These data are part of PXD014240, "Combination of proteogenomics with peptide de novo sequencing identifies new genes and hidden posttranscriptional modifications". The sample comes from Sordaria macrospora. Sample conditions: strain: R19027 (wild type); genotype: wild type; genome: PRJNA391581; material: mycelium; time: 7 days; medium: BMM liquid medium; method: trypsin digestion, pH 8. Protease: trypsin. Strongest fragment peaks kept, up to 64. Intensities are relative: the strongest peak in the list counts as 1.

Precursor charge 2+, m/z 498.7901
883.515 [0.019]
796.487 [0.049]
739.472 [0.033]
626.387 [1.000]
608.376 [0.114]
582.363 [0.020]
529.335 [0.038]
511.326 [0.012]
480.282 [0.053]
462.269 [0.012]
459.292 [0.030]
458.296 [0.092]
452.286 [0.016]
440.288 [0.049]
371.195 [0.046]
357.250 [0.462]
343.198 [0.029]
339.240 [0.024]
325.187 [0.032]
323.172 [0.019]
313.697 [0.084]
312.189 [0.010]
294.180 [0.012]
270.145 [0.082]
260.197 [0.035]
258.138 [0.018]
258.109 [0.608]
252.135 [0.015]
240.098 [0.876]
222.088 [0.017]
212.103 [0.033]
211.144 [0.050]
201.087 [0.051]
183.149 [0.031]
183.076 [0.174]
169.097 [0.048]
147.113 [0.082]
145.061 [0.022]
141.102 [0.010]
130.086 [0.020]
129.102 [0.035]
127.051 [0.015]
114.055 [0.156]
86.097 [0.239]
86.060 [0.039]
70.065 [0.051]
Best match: (ac)-ASGLPATPLK - very high, 99%
Modifications: acetylation on the N-terminus
Monoisotopic mass: 995.5651 Da
Backbone bonds with an ion: 9 of 9
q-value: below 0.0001
Protein match: VOC domain-containing protein (SMACR_03010, A0A8S8ZFN0)
Position in protein: 2-11
Taxon: Sordaria macrospora
Measured neutral mass: 995.566 Da
Peak assignments: 70.065 (Imm-P), 86.060 (a1), 86.097 (Imm-L/I), 114.055 (b1), 127.051 (internal SG-H2O), 129.102 (y1-H2O), 130.086 (y1-NH3), 141.102 (internal PA-CO), 145.061 (internal SG), 147.113 (y1), 169.097 (internal PA), 183.076 (b2-H2O), 183.149 (internal LP-CO), 201.087 (b2), 211.144 (internal LP), 240.098 (b3-H2O), 252.135 (internal PAT-H2O), 258.109 (b3), 260.197 (y2), 270.145 (internal PAT), 294.180 (internal TPL-H2O), 312.189 (internal TPL), 313.697 (y6++), 339.240 (y3-H2O), 343.198 (a4), 357.250 (y3), 371.195 (b4), 440.288 (y4-H2O), 458.296 (y4), 480.282 (internal PATPL), 511.326 (y5-H2O), 529.335 (y5), 608.376 (y6-H2O), 626.387 (y6), 739.472 (y7), 796.487 (y8)